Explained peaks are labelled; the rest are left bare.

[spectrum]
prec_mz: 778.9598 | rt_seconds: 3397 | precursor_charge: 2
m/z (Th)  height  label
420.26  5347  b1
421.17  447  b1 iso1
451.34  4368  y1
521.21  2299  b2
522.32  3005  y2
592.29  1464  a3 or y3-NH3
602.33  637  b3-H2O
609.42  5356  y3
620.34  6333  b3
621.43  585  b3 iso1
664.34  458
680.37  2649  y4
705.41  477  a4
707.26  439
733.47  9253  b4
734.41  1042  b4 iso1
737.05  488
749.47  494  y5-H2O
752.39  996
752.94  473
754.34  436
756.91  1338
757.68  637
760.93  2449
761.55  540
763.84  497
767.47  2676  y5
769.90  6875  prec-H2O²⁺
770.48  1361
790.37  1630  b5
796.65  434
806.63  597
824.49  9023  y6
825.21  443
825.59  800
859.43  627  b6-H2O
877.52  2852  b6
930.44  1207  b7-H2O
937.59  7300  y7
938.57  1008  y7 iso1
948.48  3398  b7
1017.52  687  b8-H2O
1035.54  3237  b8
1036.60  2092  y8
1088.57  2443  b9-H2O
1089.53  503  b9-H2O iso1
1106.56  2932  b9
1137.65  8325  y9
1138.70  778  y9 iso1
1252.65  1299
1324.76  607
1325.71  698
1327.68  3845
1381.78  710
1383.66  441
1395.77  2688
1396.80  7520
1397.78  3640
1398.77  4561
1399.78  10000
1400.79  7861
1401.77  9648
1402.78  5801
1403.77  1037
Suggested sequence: [TMTpro]-DTVLGSASAK[TMTpro] (confidence 0.99)
Modified residues: a TMTpro tag on the N-terminus and a TMTpro tag on K10
Error: -1.0 ppm
Backbone bonds with an ion: 9 of 9
Protein match: Cell division protein FtsZ (ftsZ, A0A291Q5K3)
Location: 322-331
Taxon: Streptomyces formicae
Order not shown by the fragments: none

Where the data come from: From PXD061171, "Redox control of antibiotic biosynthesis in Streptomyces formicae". Taxon: Streptomyces formicae. Conditions of this sample: material: whole-cell biomass; medium: SFM agar; time: 5 days growth. enzyme=trypsin. Measured on Orbitrap Eclipse (CID). The fragment scans are low resolution (about ±0.5 m/z).